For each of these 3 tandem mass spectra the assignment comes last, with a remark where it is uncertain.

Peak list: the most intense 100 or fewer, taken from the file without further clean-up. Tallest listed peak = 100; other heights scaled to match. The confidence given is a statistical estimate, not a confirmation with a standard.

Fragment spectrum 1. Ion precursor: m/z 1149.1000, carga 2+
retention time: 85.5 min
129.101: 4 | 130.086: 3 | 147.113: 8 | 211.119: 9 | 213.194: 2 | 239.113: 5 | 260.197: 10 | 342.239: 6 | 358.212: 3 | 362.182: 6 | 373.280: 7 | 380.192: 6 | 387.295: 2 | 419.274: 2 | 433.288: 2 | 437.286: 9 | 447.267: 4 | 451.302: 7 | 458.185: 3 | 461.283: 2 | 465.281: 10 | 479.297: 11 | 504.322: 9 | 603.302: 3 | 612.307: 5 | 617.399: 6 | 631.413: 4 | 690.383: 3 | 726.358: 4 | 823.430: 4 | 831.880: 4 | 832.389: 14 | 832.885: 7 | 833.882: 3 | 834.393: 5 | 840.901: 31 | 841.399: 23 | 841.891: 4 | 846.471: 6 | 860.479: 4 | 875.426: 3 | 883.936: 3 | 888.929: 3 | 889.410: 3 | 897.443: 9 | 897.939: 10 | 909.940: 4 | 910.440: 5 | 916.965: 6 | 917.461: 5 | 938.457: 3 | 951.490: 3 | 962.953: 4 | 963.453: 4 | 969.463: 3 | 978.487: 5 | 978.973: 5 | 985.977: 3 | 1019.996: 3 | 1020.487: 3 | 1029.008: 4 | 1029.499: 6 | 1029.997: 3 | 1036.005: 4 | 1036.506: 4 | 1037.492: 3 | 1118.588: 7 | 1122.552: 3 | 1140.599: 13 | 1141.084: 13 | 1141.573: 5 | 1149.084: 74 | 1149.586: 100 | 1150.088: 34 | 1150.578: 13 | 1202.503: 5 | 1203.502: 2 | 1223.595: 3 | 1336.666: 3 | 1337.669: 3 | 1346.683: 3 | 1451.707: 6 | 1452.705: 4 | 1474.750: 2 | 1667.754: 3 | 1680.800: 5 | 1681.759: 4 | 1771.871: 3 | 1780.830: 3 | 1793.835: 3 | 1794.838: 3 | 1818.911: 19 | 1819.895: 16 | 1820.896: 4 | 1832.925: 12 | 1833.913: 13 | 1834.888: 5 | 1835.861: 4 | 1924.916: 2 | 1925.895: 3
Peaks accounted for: -
Interpretation: no reliable match
Precursor neutral mass: 2296.185 Da

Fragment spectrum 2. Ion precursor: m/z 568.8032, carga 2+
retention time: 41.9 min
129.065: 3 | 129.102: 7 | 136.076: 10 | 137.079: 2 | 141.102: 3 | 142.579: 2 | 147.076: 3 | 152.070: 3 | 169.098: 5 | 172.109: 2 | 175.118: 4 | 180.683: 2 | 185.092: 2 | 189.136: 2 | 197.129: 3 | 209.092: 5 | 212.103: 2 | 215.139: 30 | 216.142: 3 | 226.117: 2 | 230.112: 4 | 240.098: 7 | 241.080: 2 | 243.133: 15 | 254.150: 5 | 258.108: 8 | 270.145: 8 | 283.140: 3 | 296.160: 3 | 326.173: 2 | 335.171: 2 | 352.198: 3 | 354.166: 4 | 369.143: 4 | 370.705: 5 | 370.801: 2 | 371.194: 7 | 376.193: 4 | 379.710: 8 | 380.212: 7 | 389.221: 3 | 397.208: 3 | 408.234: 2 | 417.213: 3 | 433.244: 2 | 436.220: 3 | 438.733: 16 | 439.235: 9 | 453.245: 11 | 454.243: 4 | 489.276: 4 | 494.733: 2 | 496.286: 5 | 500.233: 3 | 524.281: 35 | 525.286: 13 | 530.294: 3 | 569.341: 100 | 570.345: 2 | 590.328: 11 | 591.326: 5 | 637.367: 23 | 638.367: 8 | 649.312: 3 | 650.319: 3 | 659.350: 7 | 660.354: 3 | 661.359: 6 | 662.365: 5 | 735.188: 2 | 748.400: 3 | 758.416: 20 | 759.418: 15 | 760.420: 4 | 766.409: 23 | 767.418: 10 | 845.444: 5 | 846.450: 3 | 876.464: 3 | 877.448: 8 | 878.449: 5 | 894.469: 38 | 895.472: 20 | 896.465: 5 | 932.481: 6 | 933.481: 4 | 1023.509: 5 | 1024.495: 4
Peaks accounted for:
y1: 189.136
y2: 352.198
y3: 453.245
y4: 524.281
y5: 637.367
y6: 766.409
y7: 894.469
y8: 1023.509
b2: 243.133
b3: 371.194
b4: 500.233
y1-NH3: 172.109
y2-NH3: 335.171
y3-NH3: 436.220
y6-H2O: 748.400
y7-H2O: 876.464
y7-NH3: 877.448
y7-H2O++: 438.733
b3-NH3: 354.166
a2: 215.139
internal EQ-CO: 230.112
internal EQ-H2O: 240.098
internal EQ: 258.108
imm(Y): 136.076
imm(Y) isotope: 137.079
a2 isotope: 216.142
y7-H2O++ isotope: 439.235
y4 isotope: 525.286
y5 isotope: 638.367
y6 isotope: 767.418
y7-NH3 isotope: 878.449
y7 isotope: 895.472
Interpretation: LEQEIATYR(+14.02) [fairly confident]
Formula: C50H81N13O17
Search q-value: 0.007
Precursor neutral mass: 1135.592 Da

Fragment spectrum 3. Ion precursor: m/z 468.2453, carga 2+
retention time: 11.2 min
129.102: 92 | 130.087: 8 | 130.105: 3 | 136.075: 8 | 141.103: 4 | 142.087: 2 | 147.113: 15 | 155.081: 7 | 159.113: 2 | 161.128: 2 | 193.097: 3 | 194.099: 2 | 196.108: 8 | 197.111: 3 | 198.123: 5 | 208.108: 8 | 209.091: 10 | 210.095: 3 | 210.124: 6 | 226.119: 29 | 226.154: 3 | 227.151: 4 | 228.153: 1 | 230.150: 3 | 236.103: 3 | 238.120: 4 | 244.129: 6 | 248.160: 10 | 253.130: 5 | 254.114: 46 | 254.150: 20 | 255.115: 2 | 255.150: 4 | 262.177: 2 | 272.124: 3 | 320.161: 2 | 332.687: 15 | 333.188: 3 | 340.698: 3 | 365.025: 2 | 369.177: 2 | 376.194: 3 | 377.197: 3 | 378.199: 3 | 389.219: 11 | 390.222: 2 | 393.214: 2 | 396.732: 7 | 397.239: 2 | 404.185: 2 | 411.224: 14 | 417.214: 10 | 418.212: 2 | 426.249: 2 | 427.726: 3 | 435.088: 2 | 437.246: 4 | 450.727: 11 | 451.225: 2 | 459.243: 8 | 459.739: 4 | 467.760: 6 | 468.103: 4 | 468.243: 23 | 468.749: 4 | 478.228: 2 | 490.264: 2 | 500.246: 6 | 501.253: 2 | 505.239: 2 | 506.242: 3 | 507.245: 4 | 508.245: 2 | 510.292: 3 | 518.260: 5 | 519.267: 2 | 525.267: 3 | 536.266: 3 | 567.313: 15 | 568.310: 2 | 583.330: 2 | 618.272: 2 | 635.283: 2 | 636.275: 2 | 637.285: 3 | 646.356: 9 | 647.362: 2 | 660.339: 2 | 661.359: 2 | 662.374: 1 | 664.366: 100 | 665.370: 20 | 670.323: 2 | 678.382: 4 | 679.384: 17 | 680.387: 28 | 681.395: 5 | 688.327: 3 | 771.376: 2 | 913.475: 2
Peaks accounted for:
y1: 147.113
y2: 248.160
y3: 411.224
y4: 510.292
y5: 567.313
y6: 664.366
y6++: 332.687
b2: 272.124
b3: 369.177
b5: 525.267
b6: 688.327
y1-H2O: 129.102
y1-NH3: 130.087
y2-H2O: 230.150
y3-H2O: 393.214
y6-H2O: 646.356
b2-H2O: 254.114
b6-H2O: 670.323
a2: 244.129
a6: 660.339
parent-H2O++: 459.243
parent++: 468.243
internal PG: 155.081
internal QP-CO: 198.123
internal QP: 226.119
internal PGV: 254.150
internal GVY: 320.161
internal PGVY: 417.214
internal PGVYT: 518.260
imm(Y): 136.075
y1-H2O isotope: 130.105
b2-H2O isotope: 255.115
y6++ isotope: 333.188
parent++ isotope: 468.749
internal PGVYT isotope: 519.267
y6-H2O isotope: 647.362
y6 isotope: 665.370
Interpretation: E(+14.02)QPGVYTK [fairly confident]
Formula: C42H66N10O14
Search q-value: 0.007
Source protein: Plasma kallikrein (KLKB1, P03952)
Protein positions: 606-613
Precursor neutral mass: 934.476 Da

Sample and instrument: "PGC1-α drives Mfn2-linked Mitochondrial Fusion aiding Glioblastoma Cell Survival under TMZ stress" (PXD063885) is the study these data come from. Species sampled: Homo sapiens. Protease for the digest: trypsin. The mass spectrometer used was Orbitrap Exploris 240, with HCD as the fragmentation method.